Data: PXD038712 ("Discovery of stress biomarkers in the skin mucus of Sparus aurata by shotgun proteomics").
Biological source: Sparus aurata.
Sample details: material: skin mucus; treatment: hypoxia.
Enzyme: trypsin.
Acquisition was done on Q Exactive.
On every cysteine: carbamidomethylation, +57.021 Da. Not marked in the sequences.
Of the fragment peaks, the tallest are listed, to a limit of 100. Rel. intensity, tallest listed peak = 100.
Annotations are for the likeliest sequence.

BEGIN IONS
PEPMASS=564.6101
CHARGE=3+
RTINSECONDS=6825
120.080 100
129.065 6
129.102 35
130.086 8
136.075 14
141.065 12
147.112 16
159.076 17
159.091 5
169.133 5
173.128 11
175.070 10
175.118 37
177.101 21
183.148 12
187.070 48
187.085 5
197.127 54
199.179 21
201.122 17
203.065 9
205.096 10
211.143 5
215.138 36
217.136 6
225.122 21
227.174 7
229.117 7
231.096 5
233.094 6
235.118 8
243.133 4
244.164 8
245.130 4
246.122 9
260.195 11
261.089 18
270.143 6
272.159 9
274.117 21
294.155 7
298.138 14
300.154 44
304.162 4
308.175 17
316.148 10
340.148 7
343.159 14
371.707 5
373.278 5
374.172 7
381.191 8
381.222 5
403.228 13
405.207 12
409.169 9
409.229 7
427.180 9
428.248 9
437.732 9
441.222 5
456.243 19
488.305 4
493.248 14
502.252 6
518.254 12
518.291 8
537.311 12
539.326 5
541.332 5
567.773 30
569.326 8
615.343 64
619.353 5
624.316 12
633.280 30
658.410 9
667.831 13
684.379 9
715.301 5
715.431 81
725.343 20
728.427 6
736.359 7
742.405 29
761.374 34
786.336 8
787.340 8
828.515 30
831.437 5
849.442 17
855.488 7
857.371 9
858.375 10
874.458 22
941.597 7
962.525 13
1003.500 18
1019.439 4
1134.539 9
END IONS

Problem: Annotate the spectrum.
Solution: {"175.118": "y1", "215.138": "a2", "225.122": "b2-H2O", "243.133": "b2", "340.148": "b3-H2O", "374.172": "int LME", "381.191": "y6²⁺", "403.228": "y3", "427.180": "b4-H2O", "437.732": "y7²⁺", "493.248": "y8-H2O²⁺", "502.252": "y8²⁺", "518.254": "y4", "567.773": "y9²⁺", "624.316": "y10²⁺", "633.280": "y5", "667.831": "y11²⁺", "725.343": "y12²⁺", "761.374": "y6", "874.458": "y7", "1003.500": "y8", "1134.539": "y9"}

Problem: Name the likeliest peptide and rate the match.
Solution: ELDSLMEIKDDLDR [near certain, 99%]
Likely co-fragmented peptide: DISHFDAAFFGVHPK/3 at m/z 563.28, with y1 147.112, b2 229.117, y2 244.164, b3 316.148, y3 381.222, y5 537.311, y6 684.379, b6 715.301, b7 786.336, b8 857.371